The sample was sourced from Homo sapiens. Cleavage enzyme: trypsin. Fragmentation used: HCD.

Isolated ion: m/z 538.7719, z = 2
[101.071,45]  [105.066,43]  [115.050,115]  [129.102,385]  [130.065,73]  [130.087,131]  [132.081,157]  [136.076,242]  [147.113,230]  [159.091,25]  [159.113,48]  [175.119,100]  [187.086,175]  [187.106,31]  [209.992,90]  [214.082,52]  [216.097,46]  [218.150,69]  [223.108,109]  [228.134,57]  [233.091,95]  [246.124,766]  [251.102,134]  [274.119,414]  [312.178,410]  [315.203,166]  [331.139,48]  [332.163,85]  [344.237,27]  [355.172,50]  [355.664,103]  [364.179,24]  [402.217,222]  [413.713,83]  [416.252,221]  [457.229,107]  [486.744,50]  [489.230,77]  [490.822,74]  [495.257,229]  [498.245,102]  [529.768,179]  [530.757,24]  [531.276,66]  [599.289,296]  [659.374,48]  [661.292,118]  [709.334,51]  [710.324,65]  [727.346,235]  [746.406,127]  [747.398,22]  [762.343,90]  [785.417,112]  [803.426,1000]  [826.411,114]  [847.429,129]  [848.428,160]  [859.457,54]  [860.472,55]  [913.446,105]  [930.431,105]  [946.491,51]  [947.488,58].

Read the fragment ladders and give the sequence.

The precursor sits at m/z 538.7719 with charge 2+, so the neutral mass is 1075.529 Da.

y ions in order from the C-terminus, measured from water plus a proton (19.018):
y1 147.113: +128.095 = K
y2 218.150: +71.037 = A
y3 315.203: +97.053 = P
y4 416.252: +101.049 = T
y5 531.276: +115.024 = D
y6 659.374: +128.098 = K
y7 746.406: +87.032 = S
y8 803.426: +57.020 = G
Delta mass, final y ion to intact peptide (MH+): 273.11 = tentatively C(+57.02) + L/I, or S + W, order unknown

b series read N-terminus first; origin at a proton (1.007):
b2 274.119: +273.112 = tentatively C(+57.02) + L/I, or S + W, order unknown
b3 331.139: +57.020 = G
b? 661.292: +330.153 = an unassigned stretch
b? 762.343: +101.051 = T
b? 930.431: +168.088 = tentatively A + P, order unknown
Difference between MH+ less water and the last b ion: 128.09 = K

These steps get as far as <gap 273.112>GSKDTPAK, leaving the gaps open.

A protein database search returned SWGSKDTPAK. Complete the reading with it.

273.112 = SW (calculated 273.111)
Peptide mass: 1075.530 Da (calculated).

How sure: 99%
Peak labels:
- 129.102: y1-H2O
- 130.087: y1-NH3
- 147.113: y1
- 159.091: imm(W)
- 218.150: y2
- 246.124: a2
- 274.119: b2
- 315.203: y3
- 331.139: b3
- 402.217: y8^2+
- 416.252: y4
- 486.744: y9-NH3^2+
- 495.257: y9^2+
- 529.768: precursor-H2O^2+
- 531.276: y5
- 659.374: y6
- 661.292: b6
- 746.406: y7
- 762.343: b7
- 785.417: y8-H2O
- 803.426: y8
- 930.431: b9